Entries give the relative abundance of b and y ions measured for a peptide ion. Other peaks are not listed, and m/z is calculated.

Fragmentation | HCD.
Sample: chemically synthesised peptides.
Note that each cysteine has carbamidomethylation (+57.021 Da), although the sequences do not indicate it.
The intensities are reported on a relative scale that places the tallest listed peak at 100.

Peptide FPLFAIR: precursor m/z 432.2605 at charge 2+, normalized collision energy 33
m/z = 175.119, intensity = 14, id = y1
m/z = 245.128, intensity = 12, id = b2
m/z = 288.203, intensity = 3, id = y2
m/z = 358.213, intensity = 5, id = b3
m/z = 358.726, intensity = 34, id = y6^2
m/z = 359.240, intensity = 26, id = y3
m/z = 506.309, intensity = 100, id = y4
m/z = 619.393, intensity = 92, id = y5
m/z = 716.445, intensity = 36, id = y6

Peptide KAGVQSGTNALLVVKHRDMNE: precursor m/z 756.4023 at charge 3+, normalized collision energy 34
m/z = 148.060, intensity = 39, id = y1
m/z = 200.139, intensity = 19, id = b2
m/z = 257.161, intensity = 10, id = b3
m/z = 356.229, intensity = 16, id = b4
m/z = 401.169, intensity = 16, id = y6^2
m/z = 457.738, intensity = 68, id = b10^2
m/z = 465.217, intensity = 19, id = y7^2
m/z = 484.288, intensity = 13, id = b5
m/z = 514.280, intensity = 10, id = b11^2
m/z = 514.751, intensity = 19, id = y8^2
m/z = 571.320, intensity = 13, id = b6
m/z = 620.827, intensity = 16, id = y10^2
m/z = 664.272, intensity = 35, id = y5
m/z = 729.389, intensity = 16, id = b8
m/z = 801.331, intensity = 100, id = y6
m/z = 843.432, intensity = 26, id = b9
m/z = 892.460, intensity = 19, id = y16^2
m/z = 914.469, intensity = 64, id = b10
m/z = 929.426, intensity = 84, id = y7
m/z = 1027.553, intensity = 52, id = b11
m/z = 1028.494, intensity = 97, id = y8
m/z = 1034.534, intensity = 13, id = y19^2
m/z = 1070.052, intensity = 23, id = y20^2
m/z = 1127.563, intensity = 71, id = y9
m/z = 1140.637, intensity = 26, id = b12
m/z = 1240.647, intensity = 42, id = y10

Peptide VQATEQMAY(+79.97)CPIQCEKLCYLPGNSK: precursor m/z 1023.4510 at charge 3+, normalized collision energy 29
m/z = 147.113, intensity = 2, id = y1
m/z = 228.134, intensity = 57, id = b2
m/z = 234.145, intensity = 3, id = y2
m/z = 299.171, intensity = 25, id = b3
m/z = 348.188, intensity = 3, id = y3
m/z = 400.219, intensity = 9, id = b4
m/z = 405.209, intensity = 6, id = y4
m/z = 502.262, intensity = 100, id = y5
m/z = 529.262, intensity = 7, id = b5
m/z = 590.313, intensity = 2, id = y10^2
m/z = 615.346, intensity = 15, id = y6
m/z = 654.834, intensity = 1, id = y11^2
m/z = 657.320, intensity = 7, id = b6
m/z = 734.850, intensity = 7, id = y12^2
m/z = 778.409, intensity = 7, id = y7
m/z = 788.361, intensity = 6, id = b7
m/z = 798.879, intensity = 9, id = y13^2
m/z = 855.421, intensity = 2, id = y14^2
m/z = 859.398, intensity = 3, id = b8
m/z = 903.948, intensity = 20, id = y15^2
m/z = 938.440, intensity = 12, id = y8
m/z = 983.963, intensity = 22, id = y16^2
m/z = 1051.524, intensity = 7, id = y9
m/z = 1102.427, intensity = 4, id = b9
m/z = 1105.478, intensity = 21, id = y17^2
m/z = 1140.996, intensity = 31, id = y18^2
m/z = 1179.619, intensity = 4, id = y10
m/z = 1206.516, intensity = 28, id = y19^2
m/z = 1270.546, intensity = 5, id = y20^2
m/z = 1308.662, intensity = 3, id = y11
m/z = 1335.067, intensity = 6, id = y21^2
m/z = 1385.591, intensity = 13, id = y22^2
m/z = 1421.109, intensity = 19, id = y23^2
m/z = 1468.692, intensity = 5, id = y12
m/z = 1596.751, intensity = 4, id = y13
m/z = 1806.888, intensity = 2, id = y15

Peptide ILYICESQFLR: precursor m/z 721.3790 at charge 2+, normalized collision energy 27
m/z = 175.119, intensity = 12, id = y1
m/z = 227.175, intensity = 83, id = b2
m/z = 288.203, intensity = 7, id = y2
m/z = 390.239, intensity = 67, id = b3
m/z = 435.271, intensity = 10, id = y3
m/z = 470.221, intensity = 18, id = y7^2
m/z = 503.323, intensity = 7, id = b4
m/z = 526.763, intensity = 11, id = y8^2
m/z = 563.330, intensity = 6, id = y4
m/z = 608.295, intensity = 31, id = y9^2
m/z = 650.362, intensity = 21, id = y5
m/z = 663.353, intensity = 2, id = b5
m/z = 664.837, intensity = 6, id = y10^2
m/z = 779.405, intensity = 25, id = y6
m/z = 792.396, intensity = 1, id = b6
m/z = 939.435, intensity = 100, id = y7
m/z = 1052.519, intensity = 47, id = y8
m/z = 1154.555, intensity = 1, id = b9
m/z = 1215.583, intensity = 54, id = y9
m/z = 1328.667, intensity = 4, id = y10

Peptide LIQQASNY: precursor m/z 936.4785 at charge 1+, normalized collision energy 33
m/z = 227.175, intensity = 57, id = b2
m/z = 296.124, intensity = 19, id = y2
m/z = 355.234, intensity = 100, id = b3
m/z = 383.156, intensity = 19, id = y3
m/z = 454.193, intensity = 8, id = y4
m/z = 483.293, intensity = 47, id = b4
m/z = 554.330, intensity = 51, id = b5
m/z = 582.252, intensity = 14, id = y5
m/z = 641.362, intensity = 10, id = b6
m/z = 710.310, intensity = 3, id = y6
m/z = 755.405, intensity = 4, id = b7

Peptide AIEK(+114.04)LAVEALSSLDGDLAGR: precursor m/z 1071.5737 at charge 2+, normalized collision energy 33
m/z = 175.119, intensity = 16, id = y1
m/z = 185.128, intensity = 14, id = b2
m/z = 232.140, intensity = 6, id = y2
m/z = 303.178, intensity = 8, id = y3
m/z = 314.171, intensity = 8, id = b3
m/z = 416.262, intensity = 27, id = y4
m/z = 556.309, intensity = 41, id = b4
m/z = 588.310, intensity = 62, id = y6
m/z = 669.393, intensity = 27, id = b5
m/z = 703.337, intensity = 19, id = y7
m/z = 740.430, intensity = 19, id = b6
m/z = 816.421, intensity = 11, id = y8
m/z = 839.499, intensity = 23, id = b7
m/z = 903.453, intensity = 25, id = y9
m/z = 968.541, intensity = 10, id = b8
m/z = 990.485, intensity = 58, id = y10
m/z = 1039.578, intensity = 10, id = b9
m/z = 1103.569, intensity = 39, id = y11
m/z = 1152.662, intensity = 6, id = b10
m/z = 1174.606, intensity = 54, id = y12
m/z = 1239.694, intensity = 6, id = b11
m/z = 1303.649, intensity = 100, id = y13
m/z = 1402.717, intensity = 50, id = y14
m/z = 1439.810, intensity = 16, id = b13
m/z = 1473.754, intensity = 80, id = y15
m/z = 1586.838, intensity = 30, id = y16

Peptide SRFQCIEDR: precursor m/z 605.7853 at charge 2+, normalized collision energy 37
m/z = 175.119, intensity = 100, id = y1
m/z = 244.140, intensity = 15, id = b2
m/z = 260.137, intensity = 3, id = b4^2
m/z = 290.146, intensity = 62, id = y2
m/z = 340.153, intensity = 5, id = b5^2
m/z = 391.209, intensity = 8, id = b3
m/z = 419.188, intensity = 11, id = y3
m/z = 484.219, intensity = 3, id = y7^2
m/z = 519.267, intensity = 15, id = b4
m/z = 532.273, intensity = 11, id = y4
m/z = 562.269, intensity = 4, id = y8^2
m/z = 679.298, intensity = 18, id = b5
m/z = 692.303, intensity = 27, id = y5
m/z = 792.382, intensity = 8, id = b6
m/z = 820.362, intensity = 18, id = y6
m/z = 921.425, intensity = 22, id = b7
m/z = 967.430, intensity = 32, id = y7
m/z = 1036.452, intensity = 27, id = b8

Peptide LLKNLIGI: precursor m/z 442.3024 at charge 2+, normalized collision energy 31
m/z = 132.102, intensity = 52, id = y1
m/z = 189.123, intensity = 100, id = y2
m/z = 227.175, intensity = 19, id = b2
m/z = 291.702, intensity = 3, id = b5^2
m/z = 302.207, intensity = 6, id = y3
m/z = 355.270, intensity = 4, id = b3
m/z = 469.313, intensity = 60, id = b4
m/z = 582.397, intensity = 83, id = b5
m/z = 657.429, intensity = 61, id = y6
m/z = 695.481, intensity = 20, id = b6
m/z = 752.503, intensity = 10, id = b7
m/z = 770.513, intensity = 22, id = y7